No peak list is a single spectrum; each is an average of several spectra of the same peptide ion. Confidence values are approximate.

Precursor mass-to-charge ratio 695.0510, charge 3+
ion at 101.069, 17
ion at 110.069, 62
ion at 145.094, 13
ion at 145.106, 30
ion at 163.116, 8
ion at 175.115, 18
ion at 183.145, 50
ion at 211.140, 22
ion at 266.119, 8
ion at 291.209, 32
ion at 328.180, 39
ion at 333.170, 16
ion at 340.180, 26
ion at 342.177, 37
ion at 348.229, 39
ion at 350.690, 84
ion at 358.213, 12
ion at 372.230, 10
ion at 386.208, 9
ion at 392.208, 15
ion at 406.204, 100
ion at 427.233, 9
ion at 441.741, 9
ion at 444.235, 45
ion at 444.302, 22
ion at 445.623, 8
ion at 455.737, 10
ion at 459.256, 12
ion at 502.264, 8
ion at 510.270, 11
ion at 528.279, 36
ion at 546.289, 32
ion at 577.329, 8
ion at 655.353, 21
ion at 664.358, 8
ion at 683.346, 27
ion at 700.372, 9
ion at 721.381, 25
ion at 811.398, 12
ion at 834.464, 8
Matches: {"(itraq4)-VGGSTHQVPIEIGSTQGK(itraq4)": "firm"}
Modifications: an iTRAQ 4-plex tag on the N-terminus and an iTRAQ 4-plex tag on K18
Monoisotopic mass: 2082.1313 Da
Protein: Small ribosomal subunit protein uS7cz/uS7cy (rps7-A, P61841)
Residues: 80-97
Organism: Arabidopsis thaliana
Residues whose order the peaks leave open: V1-G3, S4-T5, P9-E11, T15-Q16
Fragment annotation:
101.069 Imm-Q
110.069 Imm-H
145.106 tag ion
183.145 PI-CO internal
211.140 PI internal
266.119 HQ internal
291.209 y1
333.170 b6-H2O^2+
340.180 PIE internal
342.177 b6^2+
348.229 y2
358.213 b3
406.204 b7^2+
427.233 b4-H2O
455.737 b8^2+
459.256 y3-NH3
528.279 b5-H2O
546.289 b5
577.329 y4
655.353 a6
664.358 y5
683.346 b6
721.381 y6
811.398 b7
834.464 y7

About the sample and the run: Biological source: Arabidopsis thaliana. Frag. method: HCD.